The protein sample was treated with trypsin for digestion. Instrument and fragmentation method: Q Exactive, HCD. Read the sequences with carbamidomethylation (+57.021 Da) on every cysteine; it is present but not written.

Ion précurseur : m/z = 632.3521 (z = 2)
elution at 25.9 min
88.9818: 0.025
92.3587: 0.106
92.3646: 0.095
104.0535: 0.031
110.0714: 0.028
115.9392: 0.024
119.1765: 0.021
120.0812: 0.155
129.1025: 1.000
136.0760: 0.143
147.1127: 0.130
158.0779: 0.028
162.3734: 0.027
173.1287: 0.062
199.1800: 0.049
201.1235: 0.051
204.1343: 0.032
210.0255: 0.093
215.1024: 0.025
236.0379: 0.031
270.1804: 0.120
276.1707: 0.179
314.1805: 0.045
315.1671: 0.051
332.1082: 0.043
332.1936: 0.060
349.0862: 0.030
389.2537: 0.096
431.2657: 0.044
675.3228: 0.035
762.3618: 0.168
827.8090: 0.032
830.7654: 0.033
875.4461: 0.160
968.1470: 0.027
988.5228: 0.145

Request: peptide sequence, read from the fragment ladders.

Precursor m/z 632.3521 at 2+ works out to 1262.690 Da neutral mass.

y-ion series, C-terminus onward, starting at 19.018 (water plus a proton):
y1 147.1127: +128.0949 = K
y2 204.1343: +57.0216 = G
y3 332.1936: +128.0593 = Q
y4 431.2657: +99.0721 = V
y6 675.3228: +244.0571 = a mass that would fit D + E
y7 762.3618: +87.0390 = S
y8 875.4461: +113.0843 = L/I
y9 988.5228: +113.0767 = L/I
The gap from the last y ion to the whole peptide (MH+) is 275.17, which corresponds to a mass that would fit F + K

b-ion series, N-terminus onward, starting at 1.007 (a proton):
b2 276.1707: +275.1634 = a mass that would fit F + K
b3 389.2537: +113.0830 = L/I

Result: [gap 275.1634]LLS[gap 244.0571]VQGK, incomplete where a mass is shown. Leu and Ile weigh the same, so both are written L.

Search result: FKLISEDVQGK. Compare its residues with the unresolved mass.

- FK: calculated 275.163, observed 275.1634
- ED: calculated 244.070, observed 244.0571
Whole peptide: calculated 1262.687 Da, measured 1262.690.

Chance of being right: 0.99
Annotation: {"129.1025": "y1-H2O", "276.1707": "b2", "762.3618": "y7", "875.4461": "y8", "120.0812": "Imm-F", "988.5228": "y9", "147.1127": "y1", "389.2537": "b3", "332.1936": "y3", "315.1671": "y3-NH3", "314.1805": "y3-H2O", "431.2657": "y4", "332.1082": "int SED", "675.3228": "y6", "204.1343": "y2"}